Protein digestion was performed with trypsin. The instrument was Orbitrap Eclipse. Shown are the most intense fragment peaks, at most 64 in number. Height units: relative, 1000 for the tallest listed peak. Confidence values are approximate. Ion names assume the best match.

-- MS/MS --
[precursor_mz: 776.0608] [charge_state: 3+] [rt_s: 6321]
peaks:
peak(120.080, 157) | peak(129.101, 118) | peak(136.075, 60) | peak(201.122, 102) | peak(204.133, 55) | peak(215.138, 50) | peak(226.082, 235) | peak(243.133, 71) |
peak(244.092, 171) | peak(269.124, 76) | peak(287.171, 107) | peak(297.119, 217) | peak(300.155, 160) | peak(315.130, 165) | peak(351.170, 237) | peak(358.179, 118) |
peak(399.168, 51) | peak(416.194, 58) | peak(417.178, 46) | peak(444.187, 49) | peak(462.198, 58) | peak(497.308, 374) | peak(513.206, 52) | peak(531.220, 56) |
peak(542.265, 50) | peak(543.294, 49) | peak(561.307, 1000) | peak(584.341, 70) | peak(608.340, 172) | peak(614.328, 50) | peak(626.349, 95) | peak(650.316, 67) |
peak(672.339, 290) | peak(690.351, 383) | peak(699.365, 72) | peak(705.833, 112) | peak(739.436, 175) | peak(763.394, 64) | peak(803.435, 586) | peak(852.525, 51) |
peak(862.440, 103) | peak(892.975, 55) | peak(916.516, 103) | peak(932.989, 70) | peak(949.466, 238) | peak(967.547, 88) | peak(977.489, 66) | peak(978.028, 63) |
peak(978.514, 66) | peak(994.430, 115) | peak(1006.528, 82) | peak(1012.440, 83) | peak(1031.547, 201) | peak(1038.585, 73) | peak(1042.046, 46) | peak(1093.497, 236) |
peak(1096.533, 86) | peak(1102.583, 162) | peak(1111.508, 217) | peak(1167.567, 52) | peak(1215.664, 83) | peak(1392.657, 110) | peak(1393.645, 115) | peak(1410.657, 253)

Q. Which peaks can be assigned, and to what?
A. {"204.133": "y2 +GK", "351.170": "y3 +M(+15.99)", "561.307": "y5 +PI", "690.351": "y6 +E", "803.435": "y7 +L", "916.516": "y8 +I", "1031.547": "y9 +D", "1102.583": "y10 +A", "1215.664": "y11 +L", "608.340": "y11++", "932.989": "y17++", "1006.528": "y18++ +F", "1042.046": "y19++ +A", "244.092": "b2 +EN", "315.130": "b3 +A", "462.198": "b4 +F", "1012.440": "b9", "1111.508": "b10 +V", "1410.657": "b13 +LAD", "705.833": "b13++", "129.101": "y1-H2O", "287.171": "y3-CH4SO", "497.308": "y5-CH4SO", "626.349": "y6-CH4SO", "672.339": "y6-H2O", "739.436": "y7-CH4SO", "852.525": "y8-CH4SO", "967.547": "y9-CH4SO", "1038.585": "y10-CH4SO", "226.082": "b2-H2O", "297.119": "b3-H2O", "444.187": "b4-H2O", "531.220": "b5-H2O", "994.430": "b9-H2O", "1093.497": "b10-H2O", "1392.657": "b13-H2O", "1393.645": "b13-NH3", "215.138": "internal LE-CO", "243.133": "internal LE", "300.155": "internal LAD", "358.179": "internal PIM(+15.99)", "120.080": "Imm-F", "136.075": "Imm-Y"}

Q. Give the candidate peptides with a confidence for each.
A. ENAFSYDKGVLADILEPIM(+15.99)GK 99%

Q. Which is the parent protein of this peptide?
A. Cytochrome P450 97B1, chloroplastic (CYP97B1, Q43078, Pisum sativum), residues 142 to 162.

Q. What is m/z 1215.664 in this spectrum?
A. Peak at m/z 1215.664, assigned y11: the last 11 residues (LADILEPIMGK), charge 1+.

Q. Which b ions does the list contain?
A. b2, b3, b4, b9, b10 and b13.

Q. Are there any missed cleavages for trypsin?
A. 1, on the C-terminal side of K8.